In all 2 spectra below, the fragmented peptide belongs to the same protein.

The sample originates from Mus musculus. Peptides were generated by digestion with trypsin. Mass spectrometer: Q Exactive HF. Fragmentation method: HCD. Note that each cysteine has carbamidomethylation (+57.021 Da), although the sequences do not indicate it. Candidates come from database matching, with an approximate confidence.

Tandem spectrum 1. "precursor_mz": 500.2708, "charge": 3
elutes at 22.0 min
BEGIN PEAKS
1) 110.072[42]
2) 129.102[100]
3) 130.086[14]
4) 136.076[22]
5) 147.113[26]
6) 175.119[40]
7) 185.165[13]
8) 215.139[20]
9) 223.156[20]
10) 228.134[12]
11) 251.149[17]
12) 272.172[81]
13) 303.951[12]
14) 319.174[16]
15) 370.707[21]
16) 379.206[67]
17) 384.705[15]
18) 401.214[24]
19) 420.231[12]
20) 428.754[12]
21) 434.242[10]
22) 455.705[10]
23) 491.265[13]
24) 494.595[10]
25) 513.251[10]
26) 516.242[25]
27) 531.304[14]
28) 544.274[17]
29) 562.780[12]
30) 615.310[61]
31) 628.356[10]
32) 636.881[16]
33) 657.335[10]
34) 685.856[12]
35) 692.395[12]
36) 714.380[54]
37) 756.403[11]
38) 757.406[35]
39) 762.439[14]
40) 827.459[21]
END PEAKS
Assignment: KDKYHLVVDEPR (prob. 99%)
Annotated peaks:
110.07: imm H
136.08: imm Y
175.12: y1
223.16: int HL-CO
251.15: int HL
272.17: y2
384.71: b6-NH3 2+
401.21: y3
434.24: b7-NH3 2+
494.60: parent-NH3 3+
516.24: y4
615.31: y5
685.86: y11 2+
714.38: y6
827.46: y7

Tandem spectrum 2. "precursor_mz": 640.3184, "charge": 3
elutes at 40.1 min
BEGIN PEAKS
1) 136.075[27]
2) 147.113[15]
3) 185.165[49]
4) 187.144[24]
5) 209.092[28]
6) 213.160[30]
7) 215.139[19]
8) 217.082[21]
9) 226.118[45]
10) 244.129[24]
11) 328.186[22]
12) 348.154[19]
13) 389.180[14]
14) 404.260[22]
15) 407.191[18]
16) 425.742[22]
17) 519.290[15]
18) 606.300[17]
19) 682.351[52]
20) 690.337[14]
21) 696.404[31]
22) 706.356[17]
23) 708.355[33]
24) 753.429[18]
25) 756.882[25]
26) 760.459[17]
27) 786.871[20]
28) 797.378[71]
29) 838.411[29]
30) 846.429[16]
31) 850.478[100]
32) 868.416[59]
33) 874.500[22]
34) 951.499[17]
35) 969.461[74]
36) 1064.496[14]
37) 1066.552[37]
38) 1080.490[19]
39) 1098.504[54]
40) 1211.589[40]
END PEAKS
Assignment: DKYTTVLETADYDRTK (prob. 99%)
Annotated peaks:
136.08: imm Y
147.11: y1
226.12: b2-H2O
244.13: b2
389.18: b3-H2O
404.26: y3
407.19: b3
519.29: y4
606.30: y10 2+
682.35: y5
706.36: y12 2+
708.36: b6
756.88: y13 2+
797.38: y6
838.41: y14 2+
868.42: y7
969.46: y8
1080.49: y9-H2O
1098.50: y9
1211.59: y10
Probably mixed in: VLDTPGPPQNLK [z=2] - b2 213.16, b3 328.19, y6 696.40, y7 753.43, y8 850.48, y10 1066.55

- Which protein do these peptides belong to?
  Nebulin (Neb, A0A571BF58).